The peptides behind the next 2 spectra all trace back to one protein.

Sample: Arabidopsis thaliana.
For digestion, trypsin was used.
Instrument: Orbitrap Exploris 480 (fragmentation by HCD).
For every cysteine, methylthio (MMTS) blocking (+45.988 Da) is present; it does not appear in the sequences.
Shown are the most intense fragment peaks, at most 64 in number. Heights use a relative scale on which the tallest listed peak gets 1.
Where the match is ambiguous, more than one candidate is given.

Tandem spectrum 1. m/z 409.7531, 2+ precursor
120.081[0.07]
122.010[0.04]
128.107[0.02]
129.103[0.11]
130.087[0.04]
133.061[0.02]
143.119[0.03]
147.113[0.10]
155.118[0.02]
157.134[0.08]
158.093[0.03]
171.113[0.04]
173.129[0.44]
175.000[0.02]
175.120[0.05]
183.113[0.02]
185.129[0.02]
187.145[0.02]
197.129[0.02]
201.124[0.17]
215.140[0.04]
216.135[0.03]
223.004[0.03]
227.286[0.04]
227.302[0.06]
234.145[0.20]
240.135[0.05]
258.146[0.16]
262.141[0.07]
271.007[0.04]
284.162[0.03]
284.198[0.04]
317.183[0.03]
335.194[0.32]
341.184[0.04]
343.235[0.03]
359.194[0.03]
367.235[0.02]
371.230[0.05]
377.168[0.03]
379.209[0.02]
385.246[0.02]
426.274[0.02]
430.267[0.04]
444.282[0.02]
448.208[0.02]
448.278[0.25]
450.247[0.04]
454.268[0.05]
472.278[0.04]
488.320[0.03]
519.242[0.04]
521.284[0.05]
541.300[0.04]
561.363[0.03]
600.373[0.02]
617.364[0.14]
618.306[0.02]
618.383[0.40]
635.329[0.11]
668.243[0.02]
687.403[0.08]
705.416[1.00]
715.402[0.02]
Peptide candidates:
  ISGILTSK, probability 0.99
Ion assignments:
147.113 → y1
234.145 → y2
335.194 → y3
448.278 → y4
561.363 → y5
618.383 → y6
705.416 → y7
201.124 → b2
258.146 → b3
371.230 → b4
129.103 → y1-18
130.087 → y1-17
216.135 → y2-18
317.183 → y3-18
430.267 → y4-18
600.373 → y6-18
687.403 → y7-18
183.113 → b2-18
240.135 → b3-18
173.129 → a2
343.235 → a4
143.119 → internal GI-28
171.113 → internal GI
187.145 → internal LT-28
197.129 → internal LT-18
215.140 → internal LT
284.198 → internal GIL
385.246 → internal GILT

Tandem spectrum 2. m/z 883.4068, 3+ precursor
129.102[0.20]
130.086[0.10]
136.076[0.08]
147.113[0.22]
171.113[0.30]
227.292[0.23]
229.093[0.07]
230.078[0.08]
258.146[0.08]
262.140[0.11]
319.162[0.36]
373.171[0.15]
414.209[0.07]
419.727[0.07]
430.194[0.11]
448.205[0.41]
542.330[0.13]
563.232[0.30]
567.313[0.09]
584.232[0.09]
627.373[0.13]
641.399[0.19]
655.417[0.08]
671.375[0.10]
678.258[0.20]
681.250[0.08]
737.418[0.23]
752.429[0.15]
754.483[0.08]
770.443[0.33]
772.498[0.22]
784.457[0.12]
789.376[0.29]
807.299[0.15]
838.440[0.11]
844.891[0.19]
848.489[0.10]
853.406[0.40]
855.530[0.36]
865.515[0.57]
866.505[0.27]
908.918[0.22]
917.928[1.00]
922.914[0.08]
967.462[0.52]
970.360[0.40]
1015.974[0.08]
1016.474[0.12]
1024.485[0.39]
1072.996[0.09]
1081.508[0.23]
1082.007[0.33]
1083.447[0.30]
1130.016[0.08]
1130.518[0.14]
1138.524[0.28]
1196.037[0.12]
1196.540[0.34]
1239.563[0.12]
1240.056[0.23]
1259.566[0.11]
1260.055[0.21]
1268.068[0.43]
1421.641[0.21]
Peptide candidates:
  IGSDNNNVEQRPQIIYEDDEGDK, probability 0.99
Ion assignments:
147.113 → y1
262.140 → y2
319.162 → y3
448.205 → y4
563.232 → y5
678.258 → y6
807.299 → y7
970.360 → y8
1083.447 → y9
1196.540 → y10
1421.641 → y12
789.376 → y13^2
853.406 → y14^2
917.928 → y15^2
967.462 → y16^2
1024.485 → y17^2
1081.508 → y18^2
1138.524 → y19^2
1196.037 → y20^2
1239.563 → y21^2
1268.068 → y22^2
171.113 → b2
258.146 → b3
373.171 → b4
129.102 → y1-18
130.086 → y1-17
430.194 → y4-18
844.891 → y14-17^2
908.918 → y15-18^2
1015.974 → y17-17^2
1072.996 → y18-17^2
1130.016 → y19-17^2
1259.566 → y22-17^2
584.232 → b6-17
229.093 → internal NN
230.078 → internal DN
414.209 → internal EQR
136.076 → imm(Y)
1016.474 → y17-17^2+i
1082.007 → y18^2+i
1130.518 → y19-17^2+i
1240.056 → y21^2+i

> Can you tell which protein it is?
CBS domain-containing protein CBSCBSPB3 (CBSCBSPB3, Q9LF97).

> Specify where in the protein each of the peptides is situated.
ISGILTSK (273-280), IGSDNNNVEQRPQIIYEDDEGDK (449-471).

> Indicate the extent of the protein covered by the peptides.
The protein has 556 residues and they cover 31 of them (6%).